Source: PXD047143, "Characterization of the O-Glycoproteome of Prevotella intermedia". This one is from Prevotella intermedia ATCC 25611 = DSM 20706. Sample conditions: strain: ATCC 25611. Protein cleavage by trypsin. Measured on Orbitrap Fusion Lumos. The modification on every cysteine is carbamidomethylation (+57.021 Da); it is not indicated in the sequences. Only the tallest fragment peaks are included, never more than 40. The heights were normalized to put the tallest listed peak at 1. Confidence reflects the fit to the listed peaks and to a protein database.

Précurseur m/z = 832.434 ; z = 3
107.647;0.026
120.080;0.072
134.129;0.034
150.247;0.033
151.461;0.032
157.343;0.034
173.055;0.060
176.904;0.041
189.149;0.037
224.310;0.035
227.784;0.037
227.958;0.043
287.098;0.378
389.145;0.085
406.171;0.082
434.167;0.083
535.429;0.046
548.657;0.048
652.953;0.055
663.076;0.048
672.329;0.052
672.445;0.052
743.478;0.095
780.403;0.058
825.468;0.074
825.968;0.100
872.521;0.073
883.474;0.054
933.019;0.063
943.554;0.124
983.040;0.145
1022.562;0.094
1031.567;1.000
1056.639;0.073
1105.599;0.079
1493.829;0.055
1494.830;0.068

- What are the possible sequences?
  DGNFPTVDRPNPEIAEALTLGLR (prob. 99%)

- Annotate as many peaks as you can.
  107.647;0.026 [?]
120.080;0.072 [Imm-F]
134.129;0.034 [?]
150.247;0.033 [?]
151.461;0.032 [?]
157.343;0.034 [?]
173.055;0.060 [b2]
176.904;0.041 [?]
189.149;0.037 [?]
224.310;0.035 [?]
227.784;0.037 [?]
227.958;0.043 [?]
287.098;0.378 [b3]
389.145;0.085 [?]
406.171;0.082 [a4]
434.167;0.083 [b4]
535.429;0.046 [?]
548.657;0.048 [?]
652.953;0.055 [?]
663.076;0.048 [?]
672.329;0.052 [?]
672.445;0.052 [y6]
743.478;0.095 [y7]
780.403;0.058 [?]
825.468;0.074 [y15^2+]
825.968;0.100 [y15^2+ 13C]
872.521;0.073 [y8]
883.474;0.054 [?]
933.019;0.063 [?]
943.554;0.124 [y9]
983.040;0.145 [y18^2+]
1022.562;0.094 [y19-H2O^2+]
1031.567;1.000 [y19^2+]
1056.639;0.073 [y10]
1105.599;0.079 [?]
1493.829;0.055 [y14]
1494.830;0.068 [y14 13C]